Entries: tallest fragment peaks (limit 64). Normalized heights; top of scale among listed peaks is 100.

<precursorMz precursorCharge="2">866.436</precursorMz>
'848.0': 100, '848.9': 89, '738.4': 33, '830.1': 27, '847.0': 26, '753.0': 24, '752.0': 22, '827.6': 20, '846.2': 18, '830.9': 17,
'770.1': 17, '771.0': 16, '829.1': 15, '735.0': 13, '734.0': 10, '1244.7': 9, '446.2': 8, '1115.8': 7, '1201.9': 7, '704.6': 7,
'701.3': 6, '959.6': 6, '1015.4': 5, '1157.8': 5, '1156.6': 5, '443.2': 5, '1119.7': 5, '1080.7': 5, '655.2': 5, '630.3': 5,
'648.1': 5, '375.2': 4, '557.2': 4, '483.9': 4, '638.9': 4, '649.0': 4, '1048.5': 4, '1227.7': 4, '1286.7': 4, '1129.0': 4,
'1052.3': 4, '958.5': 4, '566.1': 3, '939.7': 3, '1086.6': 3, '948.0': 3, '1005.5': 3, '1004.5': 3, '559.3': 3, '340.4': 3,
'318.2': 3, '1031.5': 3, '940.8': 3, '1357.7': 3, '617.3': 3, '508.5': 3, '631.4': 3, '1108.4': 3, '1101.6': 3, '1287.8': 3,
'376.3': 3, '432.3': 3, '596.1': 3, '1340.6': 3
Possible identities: {"AVGFIED[Carbamidomethyl]NQAAIAEAR": "70%"}
Precursor neutral mass: 1730.857 Da
Fragment assignments: 446.2 = y4 | 559.3 = y5 | 617.3 = b6 | 630.3 = y6 | 701.3 = y7 | 753.0 = y13^2 | 1031.5 = b9 | 1156.6 = b11-17 | 1244.7 = y11 | 1286.7 = b12 | 1287.8 = b12+i

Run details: The analysed material came from Saccharomyces cerevisiae. Recorded for this sample: material: Snf2-GFP affinity purification; extract: GFP nanobody pull-down, in-gel trypsin digest. The digest was prepared with trypsin. Spectra from Orbitrap Fusion. The fragment scans are low resolution (about ±0.5 m/z).